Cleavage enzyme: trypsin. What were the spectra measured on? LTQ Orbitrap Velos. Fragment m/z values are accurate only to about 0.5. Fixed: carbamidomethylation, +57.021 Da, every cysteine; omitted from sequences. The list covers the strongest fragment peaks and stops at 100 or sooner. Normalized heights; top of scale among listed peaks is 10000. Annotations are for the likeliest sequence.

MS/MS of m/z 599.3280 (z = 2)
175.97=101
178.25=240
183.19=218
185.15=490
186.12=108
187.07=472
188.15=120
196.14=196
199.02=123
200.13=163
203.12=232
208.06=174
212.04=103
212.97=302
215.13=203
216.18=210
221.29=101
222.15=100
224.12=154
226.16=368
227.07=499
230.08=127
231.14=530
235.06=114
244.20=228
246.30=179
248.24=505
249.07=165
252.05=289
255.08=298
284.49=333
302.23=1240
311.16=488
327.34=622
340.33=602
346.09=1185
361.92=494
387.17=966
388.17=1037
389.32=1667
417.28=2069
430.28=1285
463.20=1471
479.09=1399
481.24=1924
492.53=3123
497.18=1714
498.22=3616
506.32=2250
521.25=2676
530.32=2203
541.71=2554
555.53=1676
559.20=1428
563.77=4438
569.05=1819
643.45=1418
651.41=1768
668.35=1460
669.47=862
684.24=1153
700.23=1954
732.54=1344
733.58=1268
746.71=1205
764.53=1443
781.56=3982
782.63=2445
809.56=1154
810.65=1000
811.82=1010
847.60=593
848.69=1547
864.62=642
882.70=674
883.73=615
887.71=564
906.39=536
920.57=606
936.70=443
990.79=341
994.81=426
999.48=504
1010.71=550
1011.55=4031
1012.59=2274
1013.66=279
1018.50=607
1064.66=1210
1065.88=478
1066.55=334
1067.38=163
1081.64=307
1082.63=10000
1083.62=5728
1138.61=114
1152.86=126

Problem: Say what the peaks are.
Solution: 187.07 (y2); 417.28 (y4); 530.32 (y5); 643.45 (y6); 700.23 (y7); 498.22 (b6); 668.35 (b8); 781.56 (b9); 882.70 (b10); 1011.55 (b11); 1082.63 (b12); 481.24 (b6-NH3); 651.41 (b8-NH3); 764.53 (b9-NH3); 864.62 (b10-H2O); 1064.66 (b12-H2O); 782.63 (b9 13C); 1012.59 (b11 13C); 1083.62 (b12 13C)

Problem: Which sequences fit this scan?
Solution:
1. AGVGNVGLITEAP [99%]

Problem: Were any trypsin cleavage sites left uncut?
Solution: None present.